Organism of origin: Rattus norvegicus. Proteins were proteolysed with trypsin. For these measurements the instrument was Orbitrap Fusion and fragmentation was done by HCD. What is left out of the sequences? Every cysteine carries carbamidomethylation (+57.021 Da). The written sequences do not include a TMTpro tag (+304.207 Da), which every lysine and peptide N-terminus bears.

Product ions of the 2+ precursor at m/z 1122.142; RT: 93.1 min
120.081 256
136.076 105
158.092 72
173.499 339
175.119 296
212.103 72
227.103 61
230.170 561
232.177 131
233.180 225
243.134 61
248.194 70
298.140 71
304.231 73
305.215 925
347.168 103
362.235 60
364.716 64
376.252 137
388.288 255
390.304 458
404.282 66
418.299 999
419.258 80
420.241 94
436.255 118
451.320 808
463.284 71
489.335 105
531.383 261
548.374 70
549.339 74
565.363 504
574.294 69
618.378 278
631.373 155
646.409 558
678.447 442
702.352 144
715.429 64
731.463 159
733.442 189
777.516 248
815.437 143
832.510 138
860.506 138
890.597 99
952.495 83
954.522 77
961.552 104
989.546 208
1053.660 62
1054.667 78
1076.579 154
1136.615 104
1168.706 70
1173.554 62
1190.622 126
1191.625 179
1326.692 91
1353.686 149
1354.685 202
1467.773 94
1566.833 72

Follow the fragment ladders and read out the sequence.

Precursor m/z 1122.142, charge 2+, neutral mass 2242.269 Da.

y ladder as read from the C-terminus, with water plus a proton (19.018) as the base:
y1 451.320: +432.302 = K(+304.21)
y2 565.363: +114.043 = N
y3 678.447: +113.084 = L/I
y4 777.516: +99.069 = V
y5 890.597: +113.081 = L/I
y6 1053.660: +163.063 = Y
How far from the last y ion to MH+? 1189.62 = a gap of unknown composition

b ladder from the N-terminus, baseline proton = 1.007:
b1 418.299: +417.292 = L/I with the terminal +304.21
b2 531.383: +113.084 = L/I
b3 646.409: +115.026 = D
b4 733.442: +87.033 = S
b5 832.510: +99.068 = V
b6 961.552: +129.042 = E
b7 1076.579: +115.027 = D
b8 1190.622: +114.043 = N
b9 1353.686: +163.064 = Y

matched_peptide = ILDSVEDNYIVLNK; calculated_mass = 2242.271 Da. The mass differences alone cannot distinguish L from I.

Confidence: 0.99
Annotation: 136.08 imm. Y; 305.22 whole tag; 390.30 a(1); 418.30 b(1); 451.32 y(1); 531.38 b(2); 565.36 y(2); 646.41 b(3); 678.45 y(3); 715.43 b(4)-18; 733.44 b(4); 777.52 y(4); 832.51 b(5); 890.60 y(5); 961.55 b(6); 1053.66 y(6); 1054.67 y(6) isotope; 1076.58 b(7); 1190.62 b(8); 1191.63 b(8) isotope; 1353.69 b(9); 1354.69 b(9) isotope